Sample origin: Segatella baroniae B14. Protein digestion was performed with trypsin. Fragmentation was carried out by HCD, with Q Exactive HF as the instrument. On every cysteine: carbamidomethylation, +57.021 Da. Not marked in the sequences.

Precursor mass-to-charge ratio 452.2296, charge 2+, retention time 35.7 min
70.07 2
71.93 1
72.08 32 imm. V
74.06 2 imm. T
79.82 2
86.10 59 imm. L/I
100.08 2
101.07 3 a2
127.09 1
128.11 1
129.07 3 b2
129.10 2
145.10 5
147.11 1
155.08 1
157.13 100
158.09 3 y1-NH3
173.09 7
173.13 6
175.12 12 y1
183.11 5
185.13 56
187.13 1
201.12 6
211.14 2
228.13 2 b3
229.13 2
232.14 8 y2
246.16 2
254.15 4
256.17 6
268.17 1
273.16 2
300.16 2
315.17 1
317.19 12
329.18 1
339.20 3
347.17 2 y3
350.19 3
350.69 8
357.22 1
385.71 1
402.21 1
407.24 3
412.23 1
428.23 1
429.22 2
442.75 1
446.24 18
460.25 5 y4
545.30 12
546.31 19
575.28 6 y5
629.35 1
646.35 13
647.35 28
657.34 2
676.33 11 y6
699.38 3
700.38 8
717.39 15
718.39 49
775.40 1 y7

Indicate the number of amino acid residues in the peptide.
Peptide length = 9 residues.

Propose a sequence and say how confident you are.
GAVTDLDGR (0.99)
Likely also present: ALATVEAAR [z=2] - b2 185.13, y2 246.16, b3 256.17, y3 317.19, b4 357.22, y4 446.24, y5 545.30, y6 646.35, y7 717.39